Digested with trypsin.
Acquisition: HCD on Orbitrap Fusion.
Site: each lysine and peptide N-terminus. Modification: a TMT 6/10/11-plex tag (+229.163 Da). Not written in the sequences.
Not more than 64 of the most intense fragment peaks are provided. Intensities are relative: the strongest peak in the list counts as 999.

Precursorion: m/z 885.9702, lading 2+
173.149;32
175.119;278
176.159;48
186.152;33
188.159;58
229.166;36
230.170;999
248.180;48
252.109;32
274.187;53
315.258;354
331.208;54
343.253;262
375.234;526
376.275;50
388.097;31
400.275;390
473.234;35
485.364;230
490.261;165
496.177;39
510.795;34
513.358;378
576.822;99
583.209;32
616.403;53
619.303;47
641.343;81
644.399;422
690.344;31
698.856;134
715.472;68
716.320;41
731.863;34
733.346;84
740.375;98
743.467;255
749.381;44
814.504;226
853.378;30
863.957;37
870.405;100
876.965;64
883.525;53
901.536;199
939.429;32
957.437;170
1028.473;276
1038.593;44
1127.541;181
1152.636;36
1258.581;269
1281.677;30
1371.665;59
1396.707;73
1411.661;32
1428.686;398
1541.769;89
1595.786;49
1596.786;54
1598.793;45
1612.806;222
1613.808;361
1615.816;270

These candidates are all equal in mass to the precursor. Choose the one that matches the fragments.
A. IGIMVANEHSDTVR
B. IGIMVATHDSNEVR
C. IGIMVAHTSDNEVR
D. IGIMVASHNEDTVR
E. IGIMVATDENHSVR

IGIMVASHNEDTVR, choice D.

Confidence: 99%
Peak identities:
* 175.119 = y1
* 274.187 = y2
* 375.234 = y3
* 490.261 = y4
* 619.303 = y5
* 733.346 = y6
* 870.405 = y7
* 957.437 = y8
* 1028.473 = y9
* 1127.541 = y10
* 1258.581 = y11
* 1371.665 = y12
* 1428.686 = y13
* 343.253 = b1
* 400.275 = b2
* 513.358 = b3
* 644.399 = b4
* 743.467 = b5
* 814.504 = b6
* 901.536 = b7
* 1038.593 = b8
* 1152.636 = b9
* 576.822 = b9^2
* 1281.677 = b10
* 641.343 = b10^2
* 1396.707 = b11
* 698.856 = b11^2
* 749.381 = b12^2
* 473.234 = y4-NH3
* 716.320 = y6-NH3
* 853.378 = y7-NH3
* 939.429 = y8-H2O
* 1411.661 = y13-NH3
* 883.525 = b7-H2O
* 510.795 = b8-H2O^2
* 690.344 = b11-NH3^2
* 740.375 = b12-H2O^2
* 315.258 = a1
* 485.364 = a3
* 616.403 = a4
* 715.472 = a5
* 876.965 = p-H2O^2
* 252.109 = internal-HN
* 496.177 = internal-HNED
* 230.170 = cleaved tag